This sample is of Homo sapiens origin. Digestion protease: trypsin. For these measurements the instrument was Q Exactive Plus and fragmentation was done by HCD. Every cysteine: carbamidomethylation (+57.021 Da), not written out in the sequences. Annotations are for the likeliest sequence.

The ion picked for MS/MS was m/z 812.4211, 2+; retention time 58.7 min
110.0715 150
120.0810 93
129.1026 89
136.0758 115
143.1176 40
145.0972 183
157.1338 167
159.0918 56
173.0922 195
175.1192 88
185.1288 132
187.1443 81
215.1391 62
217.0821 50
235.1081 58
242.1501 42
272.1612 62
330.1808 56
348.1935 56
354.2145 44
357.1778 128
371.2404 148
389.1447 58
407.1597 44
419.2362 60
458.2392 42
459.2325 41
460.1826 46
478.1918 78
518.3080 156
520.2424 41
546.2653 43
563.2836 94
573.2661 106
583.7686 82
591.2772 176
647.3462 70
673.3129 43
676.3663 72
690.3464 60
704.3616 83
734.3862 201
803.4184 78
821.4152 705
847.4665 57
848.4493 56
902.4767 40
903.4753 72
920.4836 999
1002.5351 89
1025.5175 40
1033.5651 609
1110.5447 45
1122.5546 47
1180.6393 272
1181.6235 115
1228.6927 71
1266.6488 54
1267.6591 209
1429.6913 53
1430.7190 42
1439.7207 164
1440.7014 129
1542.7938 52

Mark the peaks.
175.1192 = y1+ +R, 371.2404 = y3+ +PV, 518.3080 = y4+ +F, 647.3462 = y5+ +E, 734.3862 = y6+ +S, 821.4152 = y7+ +S, 920.4836 = y8+ +V, 1033.5651 = y9+ +I, 1180.6393 = y10+ +F, 1267.6591 = y11+ +S, 1439.7207 = y13+ +GD, 185.1288 = b2+ +LA, 242.1501 = b3+ +G, 357.1778 = b4+ +D, 591.2772 = b6+ +SF, 704.3616 = b7+ +I, 354.2145 = y3-NH3+, 902.4767 = y8-H2O+, 573.2661 = b6-H2O+, 157.1338 = a2+, 563.2836 = a6+, 676.3663 = a7+, 217.0821 = internal SE, 235.1081 = internal SF, 330.1808 = internal SFI-H2O, 348.1935 = internal SFI, 407.1597 = internal GDSF, 120.0810 = imm(F)

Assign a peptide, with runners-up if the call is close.
1. LAGDSFIVSSEFPVR: 99%

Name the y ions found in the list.
y1, y3, y4, y5, y6, y7, y8, y9, y10, y11 and y13.